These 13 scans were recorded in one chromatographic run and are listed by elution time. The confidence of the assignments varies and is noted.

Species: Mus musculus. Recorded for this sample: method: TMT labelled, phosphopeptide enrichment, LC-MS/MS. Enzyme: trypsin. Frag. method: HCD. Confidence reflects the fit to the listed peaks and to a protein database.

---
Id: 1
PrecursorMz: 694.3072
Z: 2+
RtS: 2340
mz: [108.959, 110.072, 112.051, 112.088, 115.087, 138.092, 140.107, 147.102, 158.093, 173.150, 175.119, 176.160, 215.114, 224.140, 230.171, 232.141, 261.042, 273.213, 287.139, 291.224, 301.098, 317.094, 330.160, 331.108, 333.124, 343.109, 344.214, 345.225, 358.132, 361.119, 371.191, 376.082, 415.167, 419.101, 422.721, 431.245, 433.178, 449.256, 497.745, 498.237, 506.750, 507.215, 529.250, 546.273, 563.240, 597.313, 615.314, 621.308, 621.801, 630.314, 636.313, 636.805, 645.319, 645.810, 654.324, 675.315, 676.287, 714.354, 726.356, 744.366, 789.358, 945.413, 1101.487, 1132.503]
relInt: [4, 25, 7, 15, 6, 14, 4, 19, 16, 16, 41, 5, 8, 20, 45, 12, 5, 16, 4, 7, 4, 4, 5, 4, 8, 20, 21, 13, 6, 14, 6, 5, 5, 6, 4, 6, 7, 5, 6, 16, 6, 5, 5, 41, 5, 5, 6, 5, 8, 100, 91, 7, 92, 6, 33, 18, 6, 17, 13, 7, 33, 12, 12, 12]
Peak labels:
- 112.088: immonium R-NH3
- 158.093: y1-NH3
- 175.119: y1
- 215.114: y2-NH3
- 230.171: whole tag
- 232.141: y2
- 344.214: b1
- 345.225: y3
- 431.245: b2
- 529.250: b3-NH3
- 546.273: b3
- 645.319: parent-H3PO4^2+
- 675.315: b4
- 744.366: y7-H3PO4
- 789.358: b5
- 945.413: b7-H3PO4
Top candidate: (+229.16)-NSDENSS(+79.97)IGR (likely); alternatively (+229.16)-NSDENS(+79.97)SIGR (unlikely)
These differ only in where the modification sits.
Taxon: Mus musculus | Neutral mass: 1386.600 Da

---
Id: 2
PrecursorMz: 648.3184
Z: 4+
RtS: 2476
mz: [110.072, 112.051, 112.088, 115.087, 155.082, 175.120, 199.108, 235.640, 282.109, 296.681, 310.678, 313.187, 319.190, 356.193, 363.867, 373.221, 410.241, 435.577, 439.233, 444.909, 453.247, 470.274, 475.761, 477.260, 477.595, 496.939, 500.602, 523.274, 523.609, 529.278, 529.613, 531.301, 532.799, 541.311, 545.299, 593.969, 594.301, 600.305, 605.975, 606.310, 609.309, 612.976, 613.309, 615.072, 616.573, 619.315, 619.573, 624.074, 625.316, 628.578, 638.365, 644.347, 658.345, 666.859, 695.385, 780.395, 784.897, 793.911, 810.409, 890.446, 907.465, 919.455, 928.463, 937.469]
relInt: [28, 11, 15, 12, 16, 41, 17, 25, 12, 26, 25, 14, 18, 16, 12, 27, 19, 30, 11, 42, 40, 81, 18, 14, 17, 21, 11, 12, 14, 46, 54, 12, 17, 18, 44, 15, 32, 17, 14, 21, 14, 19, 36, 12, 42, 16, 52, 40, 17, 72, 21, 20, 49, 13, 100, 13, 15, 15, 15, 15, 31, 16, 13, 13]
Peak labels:
- 110.072: immonium H
- 112.088: immonium R-NH3
- 155.082: internal-GP
- 175.120: y1
- 199.108: internal-PT
- 235.640: y4^2+
- 310.678: b4-NH3^2+
- 319.190: b4^2+
- 356.193: y3-NH3
- 373.221: y3
- 444.909: b11^3+
- 453.247: y4-NH3
- 470.274: y4
- 475.761: b8^2+
- 477.260: b12^3+
- 477.595: b12^3+ 13C
- 541.311: y5
- 545.299: b9-NH3^2+
- 638.365: y6
- 658.345: b11-NH3^2+
- 666.859: b11^2+
- 695.385: y7
- 810.409: y8
- 890.446: y9-NH3
- 907.465: y9
- 928.463: y19-H3PO4^2+
Top candidate: (+229.16)-GRGHAGGQRPEPSS(+79.97)PDGPAPPTR (likely); alternatively (+229.16)-GRGHAGGQRPEPS(+79.97)SPDGPAPPTR (unlikely)
These differ only in where the modification sits.
Taxon: Mus musculus | Neutral mass: 2589.244 Da

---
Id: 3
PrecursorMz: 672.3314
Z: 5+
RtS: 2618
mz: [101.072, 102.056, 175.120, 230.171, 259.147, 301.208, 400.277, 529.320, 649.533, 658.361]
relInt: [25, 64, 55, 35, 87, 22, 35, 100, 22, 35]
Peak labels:
- 101.072: immonium Q
- 102.056: immonium E
- 175.120: y1
- 230.171: whole tag
- 259.147: y4^2+
- 301.208: b1
- 400.277: b2
- 529.320: b3
- 658.361: b4
Top candidate: (+229.16)-AVEEQGDDQDS(+79.97)EK(+229.16)SK(+229.16)PAGSDGERR (unlikely); alternatively (+229.16)-AVEEQGDDQDSEK(+229.16)S(+79.97)K(+229.16)PAGSDGERR (unlikely); alternatively (+229.16)-AVEEQGDDQDSEK(+229.16)SK(+229.16)PAGS(+79.97)DGERR (unlikely)
These differ only in where the modification sits.
Taxon: Mus musculus | Neutral mass: 3356.621 Da

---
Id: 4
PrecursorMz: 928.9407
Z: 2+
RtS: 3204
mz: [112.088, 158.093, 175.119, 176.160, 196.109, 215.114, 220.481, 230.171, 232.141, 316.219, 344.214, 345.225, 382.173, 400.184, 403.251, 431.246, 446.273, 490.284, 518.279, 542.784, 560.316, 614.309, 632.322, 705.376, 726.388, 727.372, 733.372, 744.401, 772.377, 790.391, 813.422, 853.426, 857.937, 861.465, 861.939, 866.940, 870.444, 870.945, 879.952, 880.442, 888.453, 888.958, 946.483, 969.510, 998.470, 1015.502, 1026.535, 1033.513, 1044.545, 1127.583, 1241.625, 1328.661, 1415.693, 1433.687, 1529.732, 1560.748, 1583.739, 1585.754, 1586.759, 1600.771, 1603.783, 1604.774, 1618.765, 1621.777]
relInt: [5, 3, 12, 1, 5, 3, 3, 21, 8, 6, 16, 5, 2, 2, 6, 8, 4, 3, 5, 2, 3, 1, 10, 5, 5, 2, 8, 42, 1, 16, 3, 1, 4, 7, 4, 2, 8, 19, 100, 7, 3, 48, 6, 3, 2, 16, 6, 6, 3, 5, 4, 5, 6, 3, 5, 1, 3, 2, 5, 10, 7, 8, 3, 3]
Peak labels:
- 112.088: immonium R-NH3
- 158.093: y1-NH3
- 175.119: y1
- 215.114: y2-NH3
- 230.171: whole tag
- 232.141: y2
- 316.219: a1
- 344.214: b1
- 345.225: y3
- 400.184: internal-PSNT
- 403.251: a2
- 431.246: b2
- 446.273: y4
- 490.284: a3
- 518.279: b3
- 560.316: y5
- 614.309: b4-H2O
- 632.322: b4
- 705.376: a5
- 726.388: y7-H2O
- 727.372: y7-NH3
- 733.372: b5
- 744.401: y7
- 772.377: b6-H2O
- 790.391: b6
- 813.422: y8-H3PO4
- 870.444: y9-H3PO4
- 879.952: parent-H3PO4^2+
- 946.483: b8
- 969.510: y10-H3PO4
- 1015.502: b9-H3PO4
- 1026.535: y11-H3PO4
- 1127.583: y12-H3PO4
- 1241.625: y13-H3PO4
- 1328.661: y14-H3PO4
- 1415.693: y15-H3PO4
Top candidate: (+229.16)-NSSNTGVGS(+79.97)PSNTIGR (probable)
Mass error: +2.2 ppm | Share of listed intensity explained: 68% | Taxon: Mus musculus | Neutral mass: 1855.867 Da

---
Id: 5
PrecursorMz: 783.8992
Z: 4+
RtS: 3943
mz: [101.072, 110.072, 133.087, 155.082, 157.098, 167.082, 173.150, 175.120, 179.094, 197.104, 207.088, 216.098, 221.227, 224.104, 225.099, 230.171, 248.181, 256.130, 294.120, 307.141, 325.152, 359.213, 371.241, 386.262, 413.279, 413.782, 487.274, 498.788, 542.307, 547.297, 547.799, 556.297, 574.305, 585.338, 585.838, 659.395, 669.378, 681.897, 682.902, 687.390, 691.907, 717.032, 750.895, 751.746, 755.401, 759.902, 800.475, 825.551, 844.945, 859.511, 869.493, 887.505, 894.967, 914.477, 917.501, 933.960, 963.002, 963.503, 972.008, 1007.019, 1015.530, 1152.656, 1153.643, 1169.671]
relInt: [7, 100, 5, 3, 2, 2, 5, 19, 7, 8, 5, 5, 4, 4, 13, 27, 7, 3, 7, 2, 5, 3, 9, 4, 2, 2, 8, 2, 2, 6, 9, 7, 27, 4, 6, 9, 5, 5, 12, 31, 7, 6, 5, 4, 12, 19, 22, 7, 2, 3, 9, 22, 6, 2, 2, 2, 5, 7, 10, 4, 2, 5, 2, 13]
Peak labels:
- 101.072: immonium Q
- 110.072: immonium H
- 155.082: internal-PG
- 175.120: y1
- 197.104: internal-SH-CO
- 207.088: internal-SH-H2O
- 216.098: internal-SQ
- 225.099: internal-SH
- 230.171: whole tag
- 256.130: internal-PGT
- 359.213: b1
- 371.241: y3
- 413.279: y5^2+
- 413.782: y5^2+ 13C
- 487.274: b3
- 547.297: b9-H3PO4^2+
- 556.297: b4-H2O
- 574.305: b4
- 585.338: y8^2+
- 659.395: a5
- 669.378: b5-H2O
- 687.390: b5
- 800.475: b6
- 825.551: y5
- 859.511: a7
- 869.493: b7-H2O
- 887.505: b7
- 963.002: y16-NH3^2+
- 963.503: y16-NH3^2+ 13C
- 1169.671: y8
Top candidate: (+229.16)-EGASLLSHS(+79.97)PGTSSQSQPC(+57.02)SPK(+229.16)PVR (probable)
Mass error: +6.4 ppm | Share of listed intensity explained: 68% | Taxon: Mus musculus | Neutral mass: 3131.568 Da

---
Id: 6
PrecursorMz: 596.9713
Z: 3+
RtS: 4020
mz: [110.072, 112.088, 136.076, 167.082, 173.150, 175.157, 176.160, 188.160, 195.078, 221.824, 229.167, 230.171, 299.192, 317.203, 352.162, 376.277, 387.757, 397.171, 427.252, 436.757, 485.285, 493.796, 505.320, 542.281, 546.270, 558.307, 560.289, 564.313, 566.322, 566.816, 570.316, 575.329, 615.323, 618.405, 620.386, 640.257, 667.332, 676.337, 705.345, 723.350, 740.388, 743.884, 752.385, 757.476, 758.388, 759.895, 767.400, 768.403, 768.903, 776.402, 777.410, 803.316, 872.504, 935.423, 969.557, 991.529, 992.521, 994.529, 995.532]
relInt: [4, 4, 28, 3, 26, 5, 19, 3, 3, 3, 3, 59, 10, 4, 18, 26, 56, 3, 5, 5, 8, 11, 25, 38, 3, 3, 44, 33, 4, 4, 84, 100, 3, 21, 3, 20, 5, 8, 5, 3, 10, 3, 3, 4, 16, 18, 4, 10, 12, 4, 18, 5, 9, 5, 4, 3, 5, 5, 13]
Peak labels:
- 112.088: immonium R-NH3
- 136.076: immonium Y
- 230.171: whole tag
- 376.277: y1
- 387.757: y4^2+
- 397.171: b1
- 427.252: b2-H3PO4
- 436.757: y5-NH3^2+
- 485.285: y6-NH3^2+
- 493.796: y6^2+
- 505.320: y2
- 542.281: b3-H3PO4
- 564.313: parent-H3PO4^3+
- 566.322: y7-H2O^2+
- 566.816: y7-NH3^2+
- 575.329: y7^2+
- 618.405: y3
- 640.257: b3
- 705.345: b4-H3PO4
- 757.476: y4-NH3
- 803.316: b4
- 872.504: y5-NH3
- 969.557: y6-NH3
Top candidate: (+229.16)-S(+79.97)QDYPDRLEK(+229.16) (confident)
Mass error: +3.3 ppm | Share of listed intensity explained: 55% | Taxon: Mus musculus | Neutral mass: 1787.892 Da

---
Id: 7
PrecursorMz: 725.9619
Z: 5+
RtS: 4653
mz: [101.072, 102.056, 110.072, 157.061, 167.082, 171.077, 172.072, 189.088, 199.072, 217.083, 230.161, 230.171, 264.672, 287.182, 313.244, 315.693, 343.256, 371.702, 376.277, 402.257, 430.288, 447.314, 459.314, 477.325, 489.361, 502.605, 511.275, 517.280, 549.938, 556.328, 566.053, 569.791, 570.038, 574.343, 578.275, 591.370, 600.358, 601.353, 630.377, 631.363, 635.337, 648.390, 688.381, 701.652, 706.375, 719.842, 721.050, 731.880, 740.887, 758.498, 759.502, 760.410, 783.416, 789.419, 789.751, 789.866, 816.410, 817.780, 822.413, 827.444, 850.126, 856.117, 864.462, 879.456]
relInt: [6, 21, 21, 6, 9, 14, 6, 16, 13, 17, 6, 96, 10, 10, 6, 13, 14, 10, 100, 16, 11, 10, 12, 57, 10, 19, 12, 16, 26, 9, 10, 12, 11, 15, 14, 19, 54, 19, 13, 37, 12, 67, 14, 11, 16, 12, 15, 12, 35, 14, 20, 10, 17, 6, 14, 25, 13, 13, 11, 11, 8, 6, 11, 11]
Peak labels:
- 102.056: immonium E
- 171.077: internal-ST-H2O
- 172.072: internal-GN
- 189.088: internal-ST
- 199.072: internal-DT-H2O
- 217.083: internal-DT
- 230.161: y2-H2O^2+
- 230.171: whole tag
- 287.182: y3-H2O^2+
- 315.693: y4-H2O^2+
- 343.256: b1
- 376.277: y1
- 430.288: b2
- 459.314: y2-H2O
- 477.325: y2
- 574.343: y3-NH3
- 591.370: y3
- 600.358: b4-H3PO4
- 601.353: internal-GAK(+229.16)D
- 630.377: y4-H2O
- 631.363: y4-NH3
- 635.337: b10-H3PO4^2+
- 648.390: y4
- 719.842: b11^2+
- 760.410: y5-NH3
- 864.462: y6
Top candidate: (+229.16)-LSTS(+79.97)PATRDEAAS(+79.97)PGAK(+229.16)DTSLSSEGNTK(+229.16) (likely); alternatively (+229.16)-LST(+79.97)SPATRDEAAS(+79.97)PGAK(+229.16)DTSLSSEGNTK(+229.16) (unlikely)
These differ only in where the modification sits.
Neutral mass: 3624.773 Da

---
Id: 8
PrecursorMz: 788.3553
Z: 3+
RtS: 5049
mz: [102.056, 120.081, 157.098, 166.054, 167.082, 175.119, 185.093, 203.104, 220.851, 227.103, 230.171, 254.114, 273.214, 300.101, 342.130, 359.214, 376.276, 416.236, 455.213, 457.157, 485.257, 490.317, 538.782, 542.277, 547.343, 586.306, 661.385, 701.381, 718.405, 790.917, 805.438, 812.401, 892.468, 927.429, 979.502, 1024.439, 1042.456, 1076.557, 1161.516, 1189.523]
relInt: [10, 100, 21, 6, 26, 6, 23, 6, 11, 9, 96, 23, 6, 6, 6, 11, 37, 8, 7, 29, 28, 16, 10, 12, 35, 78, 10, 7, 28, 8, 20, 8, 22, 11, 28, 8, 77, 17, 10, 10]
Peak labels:
- 102.056: immonium E
- 120.081: immonium F
- 157.098: internal-PS-CO
- 167.082: internal-PS-H2O
- 185.093: internal-PS
- 227.103: internal-PE
- 230.171: whole tag
- 342.130: internal-PED
- 359.214: b1
- 376.276: y1
- 416.236: b2
- 457.157: internal-PEDD
- 485.257: b3-H2O
- 490.317: y2
- 538.782: y9^2+
- 547.343: y3
- 586.306: b4-H3PO4
- 661.385: y4
- 701.381: y5-NH3
- 718.405: y5
- 805.438: y6
- 812.401: b6-H3PO4
- 892.468: y7
- 927.429: b7-H3PO4
- 979.502: y8
- 1042.456: b8-H3PO4
- 1076.557: y9
- 1189.523: b9-H3PO4
Top candidate: (+229.16)-EGST(+79.97)PEDDFPSSSGNGNK(+229.16) (possible); alternatively (+229.16)-EGS(+79.97)TPEDDFPSSSGNGNK(+229.16) (possible)
These differ only in where the modification sits.
Taxon: Mus musculus | Neutral mass: 2362.044 Da

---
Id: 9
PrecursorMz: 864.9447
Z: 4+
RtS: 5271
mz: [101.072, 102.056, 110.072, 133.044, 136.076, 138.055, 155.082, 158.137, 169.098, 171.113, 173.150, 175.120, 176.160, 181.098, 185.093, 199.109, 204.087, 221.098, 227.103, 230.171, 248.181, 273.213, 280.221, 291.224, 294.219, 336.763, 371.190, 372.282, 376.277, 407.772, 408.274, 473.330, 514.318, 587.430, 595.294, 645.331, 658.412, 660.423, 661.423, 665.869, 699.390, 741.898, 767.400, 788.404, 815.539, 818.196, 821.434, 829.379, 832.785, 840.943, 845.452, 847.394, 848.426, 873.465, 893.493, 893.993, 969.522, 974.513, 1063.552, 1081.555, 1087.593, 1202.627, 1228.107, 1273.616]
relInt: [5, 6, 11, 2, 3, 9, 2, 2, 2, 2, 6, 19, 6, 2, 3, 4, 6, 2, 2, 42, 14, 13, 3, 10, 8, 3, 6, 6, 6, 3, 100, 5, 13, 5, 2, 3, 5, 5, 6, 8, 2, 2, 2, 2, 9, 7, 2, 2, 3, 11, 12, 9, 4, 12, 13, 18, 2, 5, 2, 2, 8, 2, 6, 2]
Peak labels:
- 101.072: immonium Q
- 102.056: immonium E
- 133.044: immonium C(cam)
- 171.113: internal-TP-CO
- 175.120: y1
- 181.098: internal-TP-H2O
- 199.109: internal-TP
- 227.103: internal-PE
- 230.171: whole tag
- 294.219: b1^2+
- 408.274: b3^2+
- 514.318: b5^2+
- 587.430: b1
- 665.869: b8^2+
- 699.390: internal-PEK(+229.16)D
- 815.539: b3
- 873.465: y7
- 893.493: y13^2+
- 893.993: y13^2+ 13C
- 974.513: y8
- 1087.593: y9
- 1202.627: y10
Top candidate: (+229.16)-K(+229.16)LDPDTSDC(+57.02)T(+79.97)PEK(+229.16)DLTPTQC(+57.02)VLR (likely); alternatively (+229.16)-K(+229.16)LDPDTS(+79.97)DC(+57.02)TPEK(+229.16)DLTPTQC(+57.02)VLR (unlikely)
These differ only in where the modification sits.
Taxon: Mus musculus | Neutral mass: 3455.750 Da

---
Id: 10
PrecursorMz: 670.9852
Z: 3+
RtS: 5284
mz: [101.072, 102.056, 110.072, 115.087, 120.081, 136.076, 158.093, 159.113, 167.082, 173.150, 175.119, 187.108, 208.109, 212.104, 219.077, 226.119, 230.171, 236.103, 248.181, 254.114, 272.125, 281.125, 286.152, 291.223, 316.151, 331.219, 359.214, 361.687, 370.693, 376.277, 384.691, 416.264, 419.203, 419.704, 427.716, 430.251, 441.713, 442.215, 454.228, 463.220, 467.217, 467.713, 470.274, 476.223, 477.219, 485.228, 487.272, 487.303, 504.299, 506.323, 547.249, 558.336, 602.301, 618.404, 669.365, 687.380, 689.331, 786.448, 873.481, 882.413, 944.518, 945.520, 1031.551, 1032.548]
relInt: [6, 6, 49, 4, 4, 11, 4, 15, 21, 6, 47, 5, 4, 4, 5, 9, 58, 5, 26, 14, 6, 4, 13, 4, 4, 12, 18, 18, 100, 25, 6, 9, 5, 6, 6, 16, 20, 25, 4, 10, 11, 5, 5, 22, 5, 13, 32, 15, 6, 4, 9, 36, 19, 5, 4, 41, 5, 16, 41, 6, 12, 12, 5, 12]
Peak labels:
- 101.072: immonium Q
- 102.056: immonium E
- 158.093: y1-NH3
- 175.119: y1
- 230.171: whole tag
- 254.114: internal-EAA-H2O
- 272.125: internal-EAA
- 286.152: y2-NH3
- 316.151: internal-SVE
- 331.219: a1
- 359.214: b1
- 416.264: y3
- 430.251: b2
- 470.274: y4-NH3
- 487.272: b3
- 487.303: y4
- 558.336: y5
- 602.301: b4
- 669.365: y6-H2O
- 687.380: y6
- 786.448: y7
- 873.481: y8
- 882.413: b7-H3PO4
- 944.518: y9
- 945.520: y9 13C
- 1031.551: y10
Top candidate: (+229.16)-EAGDS(+79.97)PNSASVEAALQR (confident)
Mass error: +4.0 ppm | Share of listed intensity explained: 48% | Taxon: Mus musculus | Neutral mass: 2009.934 Da

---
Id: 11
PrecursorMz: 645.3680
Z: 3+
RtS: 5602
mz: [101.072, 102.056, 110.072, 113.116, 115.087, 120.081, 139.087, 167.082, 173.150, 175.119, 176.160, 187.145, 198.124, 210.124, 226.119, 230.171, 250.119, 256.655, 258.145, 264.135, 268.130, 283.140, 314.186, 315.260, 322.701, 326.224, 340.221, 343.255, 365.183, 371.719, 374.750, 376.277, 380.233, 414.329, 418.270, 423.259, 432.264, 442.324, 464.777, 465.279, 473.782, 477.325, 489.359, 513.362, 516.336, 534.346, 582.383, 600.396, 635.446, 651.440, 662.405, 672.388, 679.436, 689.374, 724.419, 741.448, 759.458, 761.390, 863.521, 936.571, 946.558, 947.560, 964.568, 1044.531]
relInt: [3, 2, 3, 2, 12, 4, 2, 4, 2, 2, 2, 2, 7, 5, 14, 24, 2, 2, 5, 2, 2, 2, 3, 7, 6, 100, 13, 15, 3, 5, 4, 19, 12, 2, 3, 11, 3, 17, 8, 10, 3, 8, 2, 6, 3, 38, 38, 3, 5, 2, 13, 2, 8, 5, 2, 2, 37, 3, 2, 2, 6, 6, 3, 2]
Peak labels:
- 101.072: immonium Q
- 198.124: internal-PQ-CO
- 226.119: internal-PQ
- 230.171: whole tag
- 283.140: internal-PQG
- 315.260: a1
- 322.701: y4-H2O^2+
- 343.255: b1
- 371.719: y5-NH3^2+
- 376.277: y1
- 380.233: y5^2+
- 414.329: a2
- 442.324: b2
- 477.325: y2
- 513.362: b3
- 516.336: y3-H2O
- 534.346: y3
- 582.383: b4-H3PO4
- 662.405: y4
- 679.436: b5-H3PO4
- 741.448: y5-H2O
- 759.458: y5
- 863.521: b7-H3PO4
- 964.568: b8-H3PO4
- 1044.531: b8-H2O
Top candidate: (+229.16)-IVAS(+79.97)PPSTLPQGTK(+229.16) (probable)
Mass error: +6.7 ppm | Share of listed intensity explained: 54% | Taxon: Mus musculus | Neutral mass: 1933.082 Da

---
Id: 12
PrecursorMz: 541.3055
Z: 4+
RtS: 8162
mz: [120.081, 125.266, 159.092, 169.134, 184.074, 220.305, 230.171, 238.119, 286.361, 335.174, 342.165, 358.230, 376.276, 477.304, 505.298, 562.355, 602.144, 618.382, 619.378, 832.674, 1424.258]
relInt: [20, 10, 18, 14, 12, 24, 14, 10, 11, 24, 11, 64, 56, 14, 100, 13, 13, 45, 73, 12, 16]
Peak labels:
- 120.081: immonium F
- 159.092: immonium W
- 230.171: whole tag
- 358.230: b1
- 376.276: y1
- 477.304: a2
- 505.298: b2
- 562.355: y2
- 618.382: b3
- 619.378: y3
Top candidate: (+229.16)-QFLIS(+79.97)PPASPPVGWK(+229.16) (likely); alternatively (+229.16)-QFLISPPAS(+79.97)PPVGWK(+229.16) (unlikely)
These differ only in where the modification sits.
Neutral mass: 2161.193 Da

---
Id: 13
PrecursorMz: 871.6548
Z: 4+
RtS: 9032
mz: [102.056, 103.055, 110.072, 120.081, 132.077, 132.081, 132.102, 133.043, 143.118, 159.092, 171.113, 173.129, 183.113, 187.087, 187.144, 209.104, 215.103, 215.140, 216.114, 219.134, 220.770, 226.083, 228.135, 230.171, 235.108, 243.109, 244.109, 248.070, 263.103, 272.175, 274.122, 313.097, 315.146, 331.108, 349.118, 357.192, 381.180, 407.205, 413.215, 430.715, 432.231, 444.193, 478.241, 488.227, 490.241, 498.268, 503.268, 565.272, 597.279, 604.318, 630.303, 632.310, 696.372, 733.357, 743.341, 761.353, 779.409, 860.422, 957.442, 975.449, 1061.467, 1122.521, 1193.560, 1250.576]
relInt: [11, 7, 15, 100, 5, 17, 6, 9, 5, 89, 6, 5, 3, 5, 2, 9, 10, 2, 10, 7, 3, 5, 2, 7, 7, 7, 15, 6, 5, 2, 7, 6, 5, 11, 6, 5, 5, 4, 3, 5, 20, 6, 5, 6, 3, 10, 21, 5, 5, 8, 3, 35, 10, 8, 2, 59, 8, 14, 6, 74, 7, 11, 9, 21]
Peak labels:
- 102.056: immonium E
- 110.072: immonium H
- 120.081: immonium F
- 132.102: y1
- 133.043: immonium C(cam)
- 143.118: internal-IG-CO
- 159.092: immonium W
- 171.113: internal-IG
- 187.144: internal-TI-CO
- 209.104: internal-HA
- 215.103: internal-VD
- 215.140: internal-TI
- 216.114: internal-GW-CO
- 219.134: y2
- 228.135: internal-LN
- 230.171: whole tag
- 235.108: internal-DF-CO
- 243.109: internal-NQ
- 244.109: internal-GW
- 248.070: internal-C(+57.02)S
- 263.103: internal-DF
- 274.122: internal-LC(+57.02)
- 315.146: internal-AGW
- 331.108: internal-C(+57.02)ST-H2O
- 349.118: internal-C(+57.02)ST
- 357.192: internal-GWL
- 407.205: internal-PTHA
- 413.215: internal-GLNQ
- 432.231: b2
- 478.241: internal-PTHAA
- 498.268: y5
- 503.268: b3
- 565.272: internal-PTHAAS
- 604.318: a4
- 632.310: b4
- 696.372: y7
- 733.357: a5
- 743.341: b5-H2O
- 761.353: b5
- 779.409: y8-H3PO4
- 860.422: b6
- 957.442: b7-H2O
- 975.449: b7
- 1061.467: y10
- 1122.521: b8
- 1193.560: b9
- 1250.576: b10
Top candidate: (+229.16)-SDAEEVDFAGWLC(+57.02)STIGLNQPST(+79.97)PTHAASI (probable)
Mass error: -0.1 ppm | Share of listed intensity explained: 89% | Taxon: Mus musculus | Neutral mass: 3482.590 Da